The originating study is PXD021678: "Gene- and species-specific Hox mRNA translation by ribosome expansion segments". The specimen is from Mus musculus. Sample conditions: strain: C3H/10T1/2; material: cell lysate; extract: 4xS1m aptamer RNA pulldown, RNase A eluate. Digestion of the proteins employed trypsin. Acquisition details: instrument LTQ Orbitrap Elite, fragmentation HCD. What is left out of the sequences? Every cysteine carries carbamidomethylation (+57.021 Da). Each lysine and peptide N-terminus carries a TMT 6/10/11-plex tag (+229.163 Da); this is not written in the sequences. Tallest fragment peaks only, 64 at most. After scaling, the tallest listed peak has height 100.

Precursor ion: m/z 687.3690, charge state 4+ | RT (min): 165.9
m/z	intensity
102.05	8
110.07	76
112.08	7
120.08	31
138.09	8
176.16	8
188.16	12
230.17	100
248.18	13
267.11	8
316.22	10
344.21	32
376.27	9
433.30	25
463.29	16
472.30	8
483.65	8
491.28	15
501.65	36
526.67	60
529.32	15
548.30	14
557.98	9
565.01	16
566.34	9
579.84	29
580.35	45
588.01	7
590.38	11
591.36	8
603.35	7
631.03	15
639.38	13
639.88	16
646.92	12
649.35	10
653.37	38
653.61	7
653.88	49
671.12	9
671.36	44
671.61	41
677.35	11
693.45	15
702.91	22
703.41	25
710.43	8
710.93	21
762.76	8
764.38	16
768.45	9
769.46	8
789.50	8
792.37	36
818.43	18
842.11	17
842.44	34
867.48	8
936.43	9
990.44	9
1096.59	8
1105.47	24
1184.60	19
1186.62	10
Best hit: NFGEDM(ox)DDERLKELFGK
Est. probability: 0.90
Molecular formula: C112[13C]12H195N26[15N]3O38S
Precursor mass error: +7.9 ppm
Explained intensity: 46%
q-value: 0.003
Organism: Mus musculus
Observed mass: 2745.447 Da
Order not fixed by the main ion series: K12-E13, L14-F15
Fragment ions: 230.17 [tag ion], 526.67 [y9+++], 671.36 [precursor-CH4SO++++], 671.61 [precursor-CH4SO++++ isotope], 792.37 [b5+], 344.21 [b1+], 120.08 [imm F], 433.30 [y2+], 1105.47 [b8-CH4SO+], 463.29 [a2+], 764.38 [a5+], 565.01 [y10+++], 693.45 [y4+], 491.28 [b2+], 548.30 [b3+], 646.92 [y7++], 677.35 [b4+], 590.38 [y6++], 649.35 [a4+], 316.22 [a1+], 376.27 [y1+], 483.65 [y8+++], 102.05 [imm E], 789.50 [y9++], 603.35 [y11+++]